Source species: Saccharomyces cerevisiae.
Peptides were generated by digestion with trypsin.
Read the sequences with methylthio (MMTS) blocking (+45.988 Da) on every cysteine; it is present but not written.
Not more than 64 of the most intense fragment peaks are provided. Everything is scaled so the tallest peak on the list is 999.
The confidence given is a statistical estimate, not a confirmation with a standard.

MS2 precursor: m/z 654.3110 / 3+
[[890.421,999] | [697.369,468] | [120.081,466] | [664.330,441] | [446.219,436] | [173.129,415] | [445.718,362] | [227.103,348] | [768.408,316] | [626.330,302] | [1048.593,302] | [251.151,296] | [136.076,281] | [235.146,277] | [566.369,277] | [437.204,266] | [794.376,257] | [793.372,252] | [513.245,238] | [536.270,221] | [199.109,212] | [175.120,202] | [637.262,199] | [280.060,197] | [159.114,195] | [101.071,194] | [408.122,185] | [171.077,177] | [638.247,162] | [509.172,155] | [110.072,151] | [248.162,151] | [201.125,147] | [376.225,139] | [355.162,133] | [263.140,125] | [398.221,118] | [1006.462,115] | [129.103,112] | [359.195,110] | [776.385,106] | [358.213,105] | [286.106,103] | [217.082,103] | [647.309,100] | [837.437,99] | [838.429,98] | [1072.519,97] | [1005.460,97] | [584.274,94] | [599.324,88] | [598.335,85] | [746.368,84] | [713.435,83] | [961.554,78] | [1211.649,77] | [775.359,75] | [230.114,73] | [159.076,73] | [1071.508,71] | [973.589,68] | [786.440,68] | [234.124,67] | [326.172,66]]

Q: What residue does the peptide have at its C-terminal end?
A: Arginine [R].

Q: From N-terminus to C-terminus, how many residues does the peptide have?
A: Peptide length = 17 residues.

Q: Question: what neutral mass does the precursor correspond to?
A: Neutral mass = 3 × (m/z − 1.00728) = 1959.911 Da.

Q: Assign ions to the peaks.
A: 175.120 (y1); 437.204 (y3); 536.270 (y4); 664.330 (y5); 793.372 (y6); 890.421 (y7); 445.718 (y7^2+); 1005.460 (y8); 251.151 (b2); 398.221 (b3); 513.245 (b4); 626.330 (b5); 697.369 (b6); 768.408 (b7); 1071.508 (b10); 647.309 (y5-17); 775.359 (y6-18); 837.437 (b8-18); 598.335 (a5); 159.076 (int(AS)); 199.109 (int(PE-28)); 217.082 (int(TD)); 227.103 (int(PE)); 230.114 (int(AAS)); 355.162 (int(PEQ)); 101.071 (imm(Q)); 110.072 (imm(H)); 120.081 (imm(F)); 794.376 (y6 isotope); 1006.462 (y8 isotope)

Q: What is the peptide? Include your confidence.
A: LHFDIAASTDPEQVCIR (0.99)